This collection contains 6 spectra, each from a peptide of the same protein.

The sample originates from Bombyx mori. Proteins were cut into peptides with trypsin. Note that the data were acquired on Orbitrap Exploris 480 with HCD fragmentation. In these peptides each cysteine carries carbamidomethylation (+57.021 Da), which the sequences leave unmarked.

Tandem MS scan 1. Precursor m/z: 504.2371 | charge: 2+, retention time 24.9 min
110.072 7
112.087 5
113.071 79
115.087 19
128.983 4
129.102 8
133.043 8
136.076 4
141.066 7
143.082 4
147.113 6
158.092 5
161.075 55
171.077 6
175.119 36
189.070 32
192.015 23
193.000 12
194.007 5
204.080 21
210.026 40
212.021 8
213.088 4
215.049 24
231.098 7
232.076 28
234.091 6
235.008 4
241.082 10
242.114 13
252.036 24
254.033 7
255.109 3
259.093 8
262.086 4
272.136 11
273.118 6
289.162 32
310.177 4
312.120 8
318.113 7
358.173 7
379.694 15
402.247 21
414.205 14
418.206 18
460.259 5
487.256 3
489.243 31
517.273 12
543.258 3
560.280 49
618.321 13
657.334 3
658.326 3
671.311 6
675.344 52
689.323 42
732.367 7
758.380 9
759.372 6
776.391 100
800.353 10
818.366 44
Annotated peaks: y1 175.119 | y2 289.162 | y3 402.247 | y4 517.273 | y5 618.321 | y6 675.344 | y7 776.391 | b2 232.076 | y1-17 158.092 | y2-17 272.136 | y6-18 657.334 | y7-18 758.380 | y7-17 759.372 | y7-18^2 379.694 | a2 204.080 | immonium R-17 112.087 | immonium C(cam) 133.043
What it could be:
#1 ACTGTDLNR: 0.90
Probable second peptide in the scan: GMEEAAENR [z=2] - b2 189.070 | b3 318.113 | y3 418.206 | y4 489.243 | y5 560.280 | y6 689.323 | y7 818.366

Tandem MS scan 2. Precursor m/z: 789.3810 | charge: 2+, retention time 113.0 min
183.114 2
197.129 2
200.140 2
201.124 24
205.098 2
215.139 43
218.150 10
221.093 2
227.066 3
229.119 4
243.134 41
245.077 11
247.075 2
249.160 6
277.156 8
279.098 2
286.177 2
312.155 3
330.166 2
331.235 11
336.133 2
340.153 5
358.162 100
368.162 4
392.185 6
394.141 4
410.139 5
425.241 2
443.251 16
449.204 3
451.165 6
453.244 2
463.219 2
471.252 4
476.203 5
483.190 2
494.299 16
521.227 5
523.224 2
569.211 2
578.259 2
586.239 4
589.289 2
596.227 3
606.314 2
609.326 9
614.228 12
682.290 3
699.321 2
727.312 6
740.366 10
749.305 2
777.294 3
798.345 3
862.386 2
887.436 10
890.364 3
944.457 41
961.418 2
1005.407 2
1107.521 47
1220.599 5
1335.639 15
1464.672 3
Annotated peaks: y2 218.150 | y3 331.235 | y4 494.299 | y5 609.326 | y6 740.366 | y7 887.436 | y8 944.457 | y9 1107.521 | y10 1220.599 | y11 1335.639 | y12 1464.672 | b2 243.134 | b3 358.162 | y2-18 200.140 | y2-17 201.124 | b3-18 340.153 | a2 215.139 | a3 330.166 | int. GF 205.098 | int. YG 221.093 | int. ED-18 227.066 | int. DI 229.119 | int. ED 245.077 | int. MD 247.075 | int. IY-28 249.160 | int. IY 277.156 | int. DY 279.098 | int. YGF 368.162 | int. DIY 392.185 | int. FMD 394.141 | int. MDY 410.139 | int. DIYG 449.204 | int. GFMD 451.165 | int. DYLA 463.219 | int. EDIY 521.227 | int. MDYL 523.224
What it could be:
#1 LEDIYGFMDYLAK: 0.99

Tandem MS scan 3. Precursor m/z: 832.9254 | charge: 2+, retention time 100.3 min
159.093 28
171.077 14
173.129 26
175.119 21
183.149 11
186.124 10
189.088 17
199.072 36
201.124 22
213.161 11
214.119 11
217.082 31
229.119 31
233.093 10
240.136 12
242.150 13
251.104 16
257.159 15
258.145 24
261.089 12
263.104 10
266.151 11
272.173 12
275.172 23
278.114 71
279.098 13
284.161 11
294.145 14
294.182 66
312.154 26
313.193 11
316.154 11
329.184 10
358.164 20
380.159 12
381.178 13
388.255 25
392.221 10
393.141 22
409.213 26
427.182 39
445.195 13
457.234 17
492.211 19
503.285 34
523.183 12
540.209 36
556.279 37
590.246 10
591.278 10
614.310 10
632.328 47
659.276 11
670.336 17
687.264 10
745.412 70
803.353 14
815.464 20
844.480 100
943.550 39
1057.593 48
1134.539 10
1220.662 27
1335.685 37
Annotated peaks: y2 275.172 | y3 388.255 | y4 503.285 | y5 632.328 | y6 745.412 | y7 844.480 | y8 943.550 | y9 1057.593 | y10 1220.662 | y11 1335.685 | b2 217.082 | b4 445.195 | y2-17 258.145 | b2-18 199.072 | b3-18 312.154 | b4-18 427.182 | b5-18 590.246 | b7-18 803.353 | a2 189.088 | int. SI-28 173.129 | int. NV-28 186.124 | int. SI 201.124 | int. VI 213.161 | int. NV 214.119 | int. ID 229.119 | int. LQ 242.150 | int. DY-28 251.104 | int. YN 278.114 | int. DY 279.098 | int. SID 316.154 | int. IED 358.164 | int. DYN 393.141 | int. VIED 457.234 | int. DYNV 492.211
What it could be:
#1 ESIDYNVVIEDLQK: 0.99

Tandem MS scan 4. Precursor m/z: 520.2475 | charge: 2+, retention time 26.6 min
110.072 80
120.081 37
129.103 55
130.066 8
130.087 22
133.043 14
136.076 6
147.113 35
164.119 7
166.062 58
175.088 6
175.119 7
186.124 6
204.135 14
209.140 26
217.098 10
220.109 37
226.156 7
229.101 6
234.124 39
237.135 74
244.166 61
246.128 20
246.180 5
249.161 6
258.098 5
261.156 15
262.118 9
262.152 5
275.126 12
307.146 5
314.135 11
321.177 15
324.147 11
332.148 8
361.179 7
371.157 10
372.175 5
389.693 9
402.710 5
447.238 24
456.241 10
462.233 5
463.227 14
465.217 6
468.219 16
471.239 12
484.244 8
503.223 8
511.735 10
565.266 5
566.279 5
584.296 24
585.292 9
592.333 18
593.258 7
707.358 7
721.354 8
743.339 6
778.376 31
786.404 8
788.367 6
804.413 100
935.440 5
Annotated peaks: y1 147.113 | y2 204.135 | y3 261.156 | y4 447.238 | y5 584.296 | y6 721.354 | y6^2 361.179 | y7 778.376 | y7^2 389.693 | y8^2 463.227 | b2 262.118 | b5 593.258 | y1-18 129.103 | y1-17 130.087 | y2-18 186.124 | a2 234.124 | a5 565.266 | prec-17^2 511.735 | int. GHH 332.148 | immonium H 110.072 | immonium F 120.081
What it could be:
#1 NFGHHWGGK: 0.99

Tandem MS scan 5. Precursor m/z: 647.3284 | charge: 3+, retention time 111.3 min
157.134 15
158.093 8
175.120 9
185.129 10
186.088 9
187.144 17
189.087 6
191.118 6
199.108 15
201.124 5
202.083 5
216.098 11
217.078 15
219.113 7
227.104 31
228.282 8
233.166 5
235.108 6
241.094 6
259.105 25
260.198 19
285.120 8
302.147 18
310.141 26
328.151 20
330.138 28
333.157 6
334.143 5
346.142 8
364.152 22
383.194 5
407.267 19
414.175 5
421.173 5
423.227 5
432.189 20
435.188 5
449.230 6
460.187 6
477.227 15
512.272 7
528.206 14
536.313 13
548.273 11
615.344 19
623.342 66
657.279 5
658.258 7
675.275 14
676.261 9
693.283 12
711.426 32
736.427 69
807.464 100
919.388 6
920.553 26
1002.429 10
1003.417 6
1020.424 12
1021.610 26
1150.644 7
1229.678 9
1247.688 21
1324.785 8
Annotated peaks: y2 260.198 | y3 407.267 | y4 536.313 | y5 623.342 | y6 736.427 | y7 807.464 | y8 920.553 | y9 1021.610 | y10 1150.644 | y11 1247.688 | b3 259.105 | b4 330.138 | b7 693.283 | b9 919.388 | b10 1020.424 | y11-18 1229.678 | y11-18^2 615.344 | b3-18 241.094 | b5-17 460.187 | b7-18 675.275 | b7-17 676.261 | b10-18 1002.429 | b10-17 1003.417 | a4 302.147 | int. LA-28 157.134 | int. NA-28 158.093 | int. LA 185.129 | int. NA 186.088 | int. AF-28 191.118 | int. EP-28 199.108 | int. LS 201.124 | int. SN 202.083 | int. AF 219.113 | int. EP 227.104 | int. FS 235.108 | int. PET-18 310.141 | int. PET 328.151 | int. NAF 333.157 | int. FSE-18 346.142 | int. FSE 364.152 | int. AFSE 435.188 | int. PETLA 512.272
What it could be:
#1 GSNAFSEPETLALSEFIK: 0.99

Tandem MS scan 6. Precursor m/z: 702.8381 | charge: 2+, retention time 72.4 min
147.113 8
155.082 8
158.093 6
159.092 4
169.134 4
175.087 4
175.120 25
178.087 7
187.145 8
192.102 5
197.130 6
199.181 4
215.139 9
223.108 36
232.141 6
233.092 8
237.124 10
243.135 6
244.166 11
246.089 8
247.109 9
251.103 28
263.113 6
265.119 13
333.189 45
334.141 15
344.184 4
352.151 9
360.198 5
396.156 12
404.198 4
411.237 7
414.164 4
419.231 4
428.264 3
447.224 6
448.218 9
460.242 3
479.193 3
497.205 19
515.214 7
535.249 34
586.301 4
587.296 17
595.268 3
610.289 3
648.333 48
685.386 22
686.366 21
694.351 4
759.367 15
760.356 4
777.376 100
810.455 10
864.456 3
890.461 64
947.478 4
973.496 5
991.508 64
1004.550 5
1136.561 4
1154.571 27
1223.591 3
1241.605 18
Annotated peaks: y1 175.120 | y2 232.141 | y3 333.189 | y4 448.218 | y5 535.249 | y6 648.333 | y7 777.376 | y8 890.461 | y9 991.508 | y10 1154.571 | y11 1241.605 | b2 251.103 | b3 414.164 | b4 515.214 | y1-17 158.093 | y7-18 759.367 | y7-17 760.356 | y9-18 973.496 | y10-18 1136.561 | y11-18 1223.591 | b2-18 233.092 | b3-18 396.156 | b4-18 497.205 | b5-18 610.289 | a2 223.108 | int. TI-28 187.145 | int. TI-18 197.130 | int. TI 215.139 | int. YT-28 237.124 | int. IE 243.135 | int. YT-18 247.109 | int. YT 265.119 | int. SYT-18 334.141 | int. TIE 344.184 | int. SYT 352.151
What it could be:
#1 YSYTIELSDTGR: 0.99

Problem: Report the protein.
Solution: Molting fluid carboxypeptidase A (MF-CPA, Q60F93).

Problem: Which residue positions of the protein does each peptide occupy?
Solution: ESIDYNVVIEDLQK (145-158), LEDIYGFMDYLAK (190-202), ACTGTDLNR (308-316), NFGHHWGGK (317-325), GSNAFSEPETLALSEFIK (338-355), YSYTIELSDTGR (437-448).

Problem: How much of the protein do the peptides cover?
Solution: Coverage 16% (75/479 residues).